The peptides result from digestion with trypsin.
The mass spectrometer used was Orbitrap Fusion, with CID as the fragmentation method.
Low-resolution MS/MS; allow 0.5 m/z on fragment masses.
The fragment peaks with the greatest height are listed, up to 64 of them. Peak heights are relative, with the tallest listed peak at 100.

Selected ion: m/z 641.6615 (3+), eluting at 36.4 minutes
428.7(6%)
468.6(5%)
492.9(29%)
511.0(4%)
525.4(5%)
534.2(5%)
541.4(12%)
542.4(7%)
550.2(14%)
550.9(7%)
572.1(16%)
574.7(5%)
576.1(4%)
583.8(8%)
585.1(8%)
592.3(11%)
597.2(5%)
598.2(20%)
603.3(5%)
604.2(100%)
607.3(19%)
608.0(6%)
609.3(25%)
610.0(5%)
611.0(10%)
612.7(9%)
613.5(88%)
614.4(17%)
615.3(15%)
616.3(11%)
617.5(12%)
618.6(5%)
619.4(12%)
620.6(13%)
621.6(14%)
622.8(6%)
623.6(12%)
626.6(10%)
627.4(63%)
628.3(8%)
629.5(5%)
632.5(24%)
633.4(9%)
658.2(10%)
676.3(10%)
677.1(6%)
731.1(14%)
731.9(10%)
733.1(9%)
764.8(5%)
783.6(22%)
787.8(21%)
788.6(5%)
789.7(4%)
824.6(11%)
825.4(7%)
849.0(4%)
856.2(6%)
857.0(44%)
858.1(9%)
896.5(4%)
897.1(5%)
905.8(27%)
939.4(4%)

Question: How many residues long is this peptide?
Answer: 16 residues.

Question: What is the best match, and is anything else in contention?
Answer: IPFTLHDDKPDHSC[Carbamidomethyl]LK
Est. probability: 99%

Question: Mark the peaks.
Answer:
  492.9 y8^2
  550.2 y9^2
  608.0 y10^2
  676.3 y11^2
  733.1 y12^2
  783.6 y13^2
  857.0 y14^2
  905.8 y15^2
  604.2 y15^3
  939.4 b8

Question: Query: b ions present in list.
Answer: b8.

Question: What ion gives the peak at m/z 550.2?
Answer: m/z 550.2: y9^2, the last 9 residues (DKPDHSCLK), charge 2+.

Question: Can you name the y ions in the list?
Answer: y8, y9, y10, y11, y12, y13, y14 and y15.

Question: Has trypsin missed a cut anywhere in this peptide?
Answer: Missed sites: 0.